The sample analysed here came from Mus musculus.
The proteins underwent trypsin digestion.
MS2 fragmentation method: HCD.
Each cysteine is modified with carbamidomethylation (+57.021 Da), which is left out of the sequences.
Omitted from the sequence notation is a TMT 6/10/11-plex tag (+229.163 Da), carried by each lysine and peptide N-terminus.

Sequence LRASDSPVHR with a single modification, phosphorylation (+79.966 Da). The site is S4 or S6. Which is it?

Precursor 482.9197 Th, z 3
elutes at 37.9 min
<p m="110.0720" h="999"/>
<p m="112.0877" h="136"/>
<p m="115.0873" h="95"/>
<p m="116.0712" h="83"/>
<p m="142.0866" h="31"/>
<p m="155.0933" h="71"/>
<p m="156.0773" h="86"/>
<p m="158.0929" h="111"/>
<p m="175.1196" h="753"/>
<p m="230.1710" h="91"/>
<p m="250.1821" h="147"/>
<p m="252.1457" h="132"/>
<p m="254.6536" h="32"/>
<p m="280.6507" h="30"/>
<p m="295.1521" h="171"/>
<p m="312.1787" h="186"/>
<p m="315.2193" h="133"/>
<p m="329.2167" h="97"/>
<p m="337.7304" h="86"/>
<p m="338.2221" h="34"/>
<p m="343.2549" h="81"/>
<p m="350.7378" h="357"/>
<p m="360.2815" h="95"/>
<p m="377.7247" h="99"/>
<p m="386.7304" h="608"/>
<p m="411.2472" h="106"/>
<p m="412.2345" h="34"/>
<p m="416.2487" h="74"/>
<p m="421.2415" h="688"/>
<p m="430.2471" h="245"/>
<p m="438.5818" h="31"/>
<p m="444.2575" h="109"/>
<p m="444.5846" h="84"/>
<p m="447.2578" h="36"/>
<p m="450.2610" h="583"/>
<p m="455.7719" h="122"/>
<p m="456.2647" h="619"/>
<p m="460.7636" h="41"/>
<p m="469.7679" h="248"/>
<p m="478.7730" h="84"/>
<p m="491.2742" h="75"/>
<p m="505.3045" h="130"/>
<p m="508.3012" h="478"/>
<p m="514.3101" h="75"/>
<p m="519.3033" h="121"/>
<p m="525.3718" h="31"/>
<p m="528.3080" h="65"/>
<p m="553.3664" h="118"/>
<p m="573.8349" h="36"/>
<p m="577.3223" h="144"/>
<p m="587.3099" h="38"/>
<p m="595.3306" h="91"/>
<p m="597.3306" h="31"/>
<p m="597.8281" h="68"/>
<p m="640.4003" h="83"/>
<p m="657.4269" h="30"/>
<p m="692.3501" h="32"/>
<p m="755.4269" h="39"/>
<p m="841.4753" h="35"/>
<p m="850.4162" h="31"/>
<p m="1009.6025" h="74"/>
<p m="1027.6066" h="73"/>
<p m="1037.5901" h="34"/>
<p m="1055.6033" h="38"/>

The ions b4++ at 329.2167, b5++ at 386.7304 and b4 at 657.4269 fit S6 and not S4. So it is S6: LRASDS[Phospho]PVHR.

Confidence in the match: very high
Peak identities: y1 175.1196, y2 312.1787, y3 411.2472, y4 508.3012, y4++ 254.6536, b1 343.2549, b2++ 250.1821, b4 657.4269, b4++ 329.2167, b5++ 386.7304, y1-NH3 158.0929, y2-NH3 295.1521, y4-NH3 491.2742, y5-H3PO4 577.3223, y6-H3PO4 692.3501, y8-H3PO4 850.4162, b3-NH3 553.3664, b4-NH3 640.4003, b5-NH3 755.4269, b5-H2O++ 377.7247, b6-H3PO4 841.4753, b6-H3PO4++ 421.2415, b7-H3PO4++ 469.7679, b8-H3PO4 1037.5901, b8-H3PO4++ 519.3033, precursor-H3PO4+++ 450.2610, immonium H 110.0720, immonium R-NH3 112.0877, whole tag 230.1710